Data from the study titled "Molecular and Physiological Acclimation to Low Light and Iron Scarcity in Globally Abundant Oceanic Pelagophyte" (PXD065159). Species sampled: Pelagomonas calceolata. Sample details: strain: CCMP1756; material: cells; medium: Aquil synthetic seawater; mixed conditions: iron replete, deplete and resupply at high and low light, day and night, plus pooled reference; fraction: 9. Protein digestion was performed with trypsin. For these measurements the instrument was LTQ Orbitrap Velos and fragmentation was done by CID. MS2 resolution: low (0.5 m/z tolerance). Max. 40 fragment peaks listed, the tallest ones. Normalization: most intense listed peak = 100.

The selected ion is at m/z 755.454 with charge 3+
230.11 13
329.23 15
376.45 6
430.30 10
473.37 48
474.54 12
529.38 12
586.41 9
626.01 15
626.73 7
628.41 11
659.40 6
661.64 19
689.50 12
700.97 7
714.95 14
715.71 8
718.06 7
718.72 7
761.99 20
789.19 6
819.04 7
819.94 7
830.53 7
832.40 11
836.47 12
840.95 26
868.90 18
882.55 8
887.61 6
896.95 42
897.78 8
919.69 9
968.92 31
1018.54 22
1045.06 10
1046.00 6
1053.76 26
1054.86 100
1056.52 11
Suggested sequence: (+229.16)-VTVVDSIAGK(+229.16)FSEPK(+229.16)
Match confidence: high, 99%
Modified residues: a TMT 6/10/11-plex tag on the N-terminus, a TMT 6/10/11-plex tag on K10 and a TMT 6/10/11-plex tag on K15; Chemical formula: C95[13C]12H177N20[15N]3O29; Share of listed intensity explained: 50%; From protein: Large ribosomal subunit protein uL4c (PECAL_1P05970, A0A8J2S401); Measured neutral mass: 2263.340 Da
Fragment assignments:
230.11 13 ?
329.23 15 b1
376.45 6 y1
430.30 10 b2
473.37 48 y2
474.54 12 y2 isotope
529.38 12 b3
586.41 9 ?
626.01 15 y7^2+
626.73 7 ?
628.41 11 b4
659.40 6 ?
661.64 19 y8^2+
689.50 12 y4
700.97 7 ?
714.95 14 b10^2+
715.71 8 ?
718.06 7 y9^2+
718.72 7 ?
761.99 20 ?
789.19 6 ?
819.04 7 y11^2+
819.94 7 ?
830.53 7 b6
832.40 11 b12^2+
836.47 12 y5
840.95 26 ?
868.90 18 y12^2+
882.55 8 ?
887.61 6 b13-H2O^2+
896.95 42 b13^2+
897.78 8 ?
919.69 9 ?
968.92 31 y14^2+
1018.54 22 ?
1045.06 10 ?
1046.00 6 ?
1053.76 26 ?
1054.86 100 ?
1056.52 11 ?